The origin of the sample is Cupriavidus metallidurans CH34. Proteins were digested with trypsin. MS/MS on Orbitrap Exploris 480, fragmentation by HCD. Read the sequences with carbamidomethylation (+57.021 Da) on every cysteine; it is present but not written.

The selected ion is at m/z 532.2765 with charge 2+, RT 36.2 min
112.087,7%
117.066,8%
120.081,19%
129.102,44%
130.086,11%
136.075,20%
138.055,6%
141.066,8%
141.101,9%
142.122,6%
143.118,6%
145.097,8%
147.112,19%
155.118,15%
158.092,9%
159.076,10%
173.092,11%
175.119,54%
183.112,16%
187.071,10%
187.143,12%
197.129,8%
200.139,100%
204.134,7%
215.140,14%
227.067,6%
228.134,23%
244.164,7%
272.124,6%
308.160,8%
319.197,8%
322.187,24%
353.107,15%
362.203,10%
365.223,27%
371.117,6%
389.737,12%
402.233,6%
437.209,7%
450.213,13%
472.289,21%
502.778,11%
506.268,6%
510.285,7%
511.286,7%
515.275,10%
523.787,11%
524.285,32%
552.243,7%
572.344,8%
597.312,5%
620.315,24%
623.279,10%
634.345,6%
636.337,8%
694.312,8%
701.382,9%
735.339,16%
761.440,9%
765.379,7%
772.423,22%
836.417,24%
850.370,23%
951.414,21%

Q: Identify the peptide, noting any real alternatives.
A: NIAEAVM(ox)TAK
Confidence: high

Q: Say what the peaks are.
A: 129.102 -> y1-H2O | 130.086 -> y1-NH3 | 147.112 -> y1 | 200.139 -> a2 | 228.134 -> b2 | 272.124 -> int. AEA | 319.197 -> y3 | 402.233 -> y4-CH4SO | 636.337 -> y6 | 701.382 -> y7-CH4SO | 765.379 -> y7 | 772.423 -> y8-CH4SO | 836.417 -> y8

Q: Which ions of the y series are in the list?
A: y1, y3, y6, y7 and y8.

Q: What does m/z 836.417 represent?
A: m/z 836.417 = y8; the last 8 residues (AEAVMTAK), charge 1+.